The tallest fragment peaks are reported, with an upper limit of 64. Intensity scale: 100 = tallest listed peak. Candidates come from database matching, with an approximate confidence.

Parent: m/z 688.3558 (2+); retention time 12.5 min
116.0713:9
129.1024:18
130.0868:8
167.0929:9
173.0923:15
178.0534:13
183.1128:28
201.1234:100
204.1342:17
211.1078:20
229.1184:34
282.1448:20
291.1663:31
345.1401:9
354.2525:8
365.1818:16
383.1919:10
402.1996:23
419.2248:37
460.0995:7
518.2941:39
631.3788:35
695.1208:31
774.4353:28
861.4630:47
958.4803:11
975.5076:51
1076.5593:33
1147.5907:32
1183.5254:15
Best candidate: EVATNSE(me)LVQSGK
P(correct): 90%
Modifications: methylation on E7; Chemical formula: C57H98N16O23; Calculated monoisotopic mass: 1374.6991 Da; Matched intensity: 82%; Cleavages seen: 10 of 12
Ions assigned:
  204.1342 y2 +GK
  291.1663 y3 +S
  419.2248 y4 +Q
  518.2941 y5 +V
  631.3788 y6 +L
  774.4353 y7 +E(me)
  861.4630 y8 +S
  975.5076 y9 +N
  1076.5593 y10 +T
  1147.5907 y11 +A
  229.1184 b2 +EV
  129.1024 y1-H2O
  130.0868 y1-NH3
  402.1996 y4-NH3
  958.4803 y9-NH3
  211.1078 b2-H2O
  282.1448 b3-H2O
  383.1919 b4-H2O
  201.1234 a2
  173.0923 int. AT
  345.1401 int. NSE(me)

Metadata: The sample was digested using trypsin. Acquisition instrument: Orbitrap Exploris 240.